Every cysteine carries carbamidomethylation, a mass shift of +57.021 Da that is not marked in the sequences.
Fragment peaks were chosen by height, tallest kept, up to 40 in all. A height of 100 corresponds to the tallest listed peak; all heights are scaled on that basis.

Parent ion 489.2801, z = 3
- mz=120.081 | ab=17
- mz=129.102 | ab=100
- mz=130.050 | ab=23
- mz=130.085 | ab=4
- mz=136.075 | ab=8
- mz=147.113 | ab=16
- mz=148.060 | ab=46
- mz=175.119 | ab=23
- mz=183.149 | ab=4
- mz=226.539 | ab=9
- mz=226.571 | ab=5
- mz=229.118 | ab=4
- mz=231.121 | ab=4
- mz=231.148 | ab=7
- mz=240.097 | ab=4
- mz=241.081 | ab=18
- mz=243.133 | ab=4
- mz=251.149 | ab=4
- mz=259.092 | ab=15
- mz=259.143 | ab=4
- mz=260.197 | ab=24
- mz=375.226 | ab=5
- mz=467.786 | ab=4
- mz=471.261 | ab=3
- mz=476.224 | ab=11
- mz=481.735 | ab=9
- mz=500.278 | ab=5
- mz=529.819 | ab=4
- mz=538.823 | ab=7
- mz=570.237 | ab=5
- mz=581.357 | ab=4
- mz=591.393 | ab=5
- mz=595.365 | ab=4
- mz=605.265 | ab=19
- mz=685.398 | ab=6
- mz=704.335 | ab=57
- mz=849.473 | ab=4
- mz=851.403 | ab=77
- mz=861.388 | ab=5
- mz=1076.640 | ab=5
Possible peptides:
* VKHLLKVEEIEE | fairly high, 90%
Modified residues: none; Molecular formula: C66H112N16O21; Calculated monoisotopic mass: 1464.8188 Da; Mass error: -0.2 ppm; Neutral mass: 1464.818 Da; Order not fixed by the main ion series: V1-L5, K6-E9
Peaks accounted for: 130.050 -> y1-18, 148.060 -> y1, 231.148 -> b4-17^2, 259.092 -> y2-18, 529.819 -> b9-18^2, 538.823 -> b9^2, 591.393 -> b5, 595.365 -> b10^2, 1076.640 -> b9

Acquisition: Species sampled: Fervidobacterium pennivorans DSM 9078. Experimental condition: strain: DSM 9078; genome: CP003260. Protein cleavage by trypsin. Run on Orbitrap Exploris 480.